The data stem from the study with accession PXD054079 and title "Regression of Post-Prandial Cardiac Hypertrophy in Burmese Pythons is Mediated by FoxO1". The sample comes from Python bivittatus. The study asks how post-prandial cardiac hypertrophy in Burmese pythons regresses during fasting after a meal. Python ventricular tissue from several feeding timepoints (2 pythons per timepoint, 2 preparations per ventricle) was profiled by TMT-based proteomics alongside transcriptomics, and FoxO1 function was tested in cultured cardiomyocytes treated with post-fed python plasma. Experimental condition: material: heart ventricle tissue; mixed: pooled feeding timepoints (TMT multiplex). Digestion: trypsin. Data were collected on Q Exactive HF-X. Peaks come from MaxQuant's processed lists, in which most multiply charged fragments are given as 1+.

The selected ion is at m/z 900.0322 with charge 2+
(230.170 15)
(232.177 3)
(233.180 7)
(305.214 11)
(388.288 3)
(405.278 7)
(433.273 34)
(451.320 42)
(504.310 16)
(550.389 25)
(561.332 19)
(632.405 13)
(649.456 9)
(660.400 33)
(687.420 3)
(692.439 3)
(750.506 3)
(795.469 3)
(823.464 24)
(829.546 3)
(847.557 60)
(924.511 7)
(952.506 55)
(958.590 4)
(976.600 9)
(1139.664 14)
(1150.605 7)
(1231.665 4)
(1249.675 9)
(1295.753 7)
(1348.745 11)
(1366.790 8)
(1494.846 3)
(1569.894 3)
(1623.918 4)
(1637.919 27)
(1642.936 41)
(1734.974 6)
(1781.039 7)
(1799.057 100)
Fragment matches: y1 at 451.320, y2 at 550.389, y3 at 649.456, y4 at 750.506, y5 at 847.557, y6 at 976.600, y7 at 1139.664, y9 at 1295.753, y10 at 1366.790, b1 at 433.273, b2 at 504.310, b3 at 561.332, b4 at 660.400, b5 at 823.464, b6 at 952.506, b8 at 1150.605, b9 at 1249.675, b10 at 1348.745, y5-H2O at 829.546, y6-H2O at 958.590, b9-H2O at 1231.665, a1 at 405.278, a4 at 632.405, a5 at 795.469, a6 at 924.511, parent at 1799.057, whole tag at 305.214
Top hit: [+304.2071]-QAGVYEPTVVK[+304.2071]
ID confidence: 99%
Chemical formula: C70[13C]14H137N15[15N]4O23
Calculated mass: 1798.0486 Da
Precursor mass error: +0.7 ppm
Bonds covered: 10 of 10
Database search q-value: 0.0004
From protein: T-complex protein 1 subunit alpha (TCP1, A0A9F2R870)